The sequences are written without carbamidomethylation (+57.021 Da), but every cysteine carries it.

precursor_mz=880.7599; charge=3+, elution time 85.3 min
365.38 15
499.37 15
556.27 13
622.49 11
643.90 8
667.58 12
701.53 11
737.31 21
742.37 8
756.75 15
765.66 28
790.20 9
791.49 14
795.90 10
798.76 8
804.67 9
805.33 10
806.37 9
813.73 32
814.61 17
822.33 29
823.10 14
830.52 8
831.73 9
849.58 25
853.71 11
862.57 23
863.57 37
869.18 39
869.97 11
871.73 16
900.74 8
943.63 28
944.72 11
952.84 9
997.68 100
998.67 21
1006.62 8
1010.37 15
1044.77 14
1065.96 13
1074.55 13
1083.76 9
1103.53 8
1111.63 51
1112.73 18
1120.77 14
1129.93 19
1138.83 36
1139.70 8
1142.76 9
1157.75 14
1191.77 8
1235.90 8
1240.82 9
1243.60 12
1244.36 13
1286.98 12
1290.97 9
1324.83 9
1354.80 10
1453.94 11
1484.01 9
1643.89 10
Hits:
1) TGK[+8.0142]AEGDYITLENENPYDEQPLK[+8.0142] (confidence 0.99)
Formula: C102[13C]12H174N24[15N]4O43
Calculated mass: 2639.2574 Da
Mass error: +0.2 ppm
Measured neutral mass: 2639.258 Da
Peak assignments: y8+ (997.68) | y9+ (1111.63) | b20++ (1138.83) | b15-H2O++ (813.73) | b9+ or b17-H2O++ (943.63) | b14++ (765.66) | y14++ (849.58) | y8+ isotope (998.67) | y9+ isotope (1112.73) | y8++ (499.37) | y3+ (365.38) | b18++ (1010.37) | b11+ (1157.75) | b19++ (1074.55) | b7+ (667.58) | b22++ (1243.60) | y5+ (622.49) | y11+ (1354.80) | b15+ (1643.89) | y10+ (1240.82) | b17++ (952.84) | y12++ (742.37) | b12++ (643.90) | b8+ (830.52) | y13++ (798.76)

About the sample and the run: The sample was taken from Staphylococcus aureus subsp. aureus str. Newman. enzyme=trypsin. The fragments were produced by CID. The fragment scans are low resolution (about ±0.5 m/z).